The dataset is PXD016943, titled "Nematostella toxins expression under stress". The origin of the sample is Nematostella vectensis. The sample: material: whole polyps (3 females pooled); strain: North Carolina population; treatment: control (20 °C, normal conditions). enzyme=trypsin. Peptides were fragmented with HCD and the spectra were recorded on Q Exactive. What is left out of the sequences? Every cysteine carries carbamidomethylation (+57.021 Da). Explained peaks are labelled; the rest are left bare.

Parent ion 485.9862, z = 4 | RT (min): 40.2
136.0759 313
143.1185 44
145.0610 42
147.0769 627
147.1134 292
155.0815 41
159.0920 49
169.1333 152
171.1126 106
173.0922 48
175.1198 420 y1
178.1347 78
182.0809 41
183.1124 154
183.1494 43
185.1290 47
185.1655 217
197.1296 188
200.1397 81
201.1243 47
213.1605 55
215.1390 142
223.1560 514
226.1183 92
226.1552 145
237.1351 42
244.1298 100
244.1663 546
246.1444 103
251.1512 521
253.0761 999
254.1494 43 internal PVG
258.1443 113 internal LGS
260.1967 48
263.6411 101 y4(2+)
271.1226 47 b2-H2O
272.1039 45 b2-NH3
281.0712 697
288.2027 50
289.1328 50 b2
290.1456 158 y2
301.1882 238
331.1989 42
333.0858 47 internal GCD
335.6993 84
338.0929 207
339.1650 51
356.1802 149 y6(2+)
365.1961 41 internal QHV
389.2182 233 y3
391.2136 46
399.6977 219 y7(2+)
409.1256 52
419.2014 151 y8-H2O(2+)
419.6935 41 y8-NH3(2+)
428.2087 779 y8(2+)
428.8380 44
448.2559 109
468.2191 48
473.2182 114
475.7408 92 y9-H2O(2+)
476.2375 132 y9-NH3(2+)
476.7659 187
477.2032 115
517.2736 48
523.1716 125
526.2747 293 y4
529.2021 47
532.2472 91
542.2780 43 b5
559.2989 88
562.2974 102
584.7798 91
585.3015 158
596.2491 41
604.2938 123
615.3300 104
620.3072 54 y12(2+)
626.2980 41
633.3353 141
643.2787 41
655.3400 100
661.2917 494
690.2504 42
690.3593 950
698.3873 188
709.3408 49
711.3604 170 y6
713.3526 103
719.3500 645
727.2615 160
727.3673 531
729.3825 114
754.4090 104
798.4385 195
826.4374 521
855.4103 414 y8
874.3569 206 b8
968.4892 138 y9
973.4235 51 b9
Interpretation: CKPVGCDGVLGSGQHVDR
Confidence: very strong, 99%
Runners-up: none close
PTMs: only the fixed ones; Mass error: +8.5 ppm; Protein: Peptidase M12B domain-containing protein (NEMVEDRAFT_v1g212947, A7SIU9); Residues: 577-594; Organism: Nematostella vectensis; Stretches of unproven order: C1-K2, P3-G5, D7-G8, G13-Q14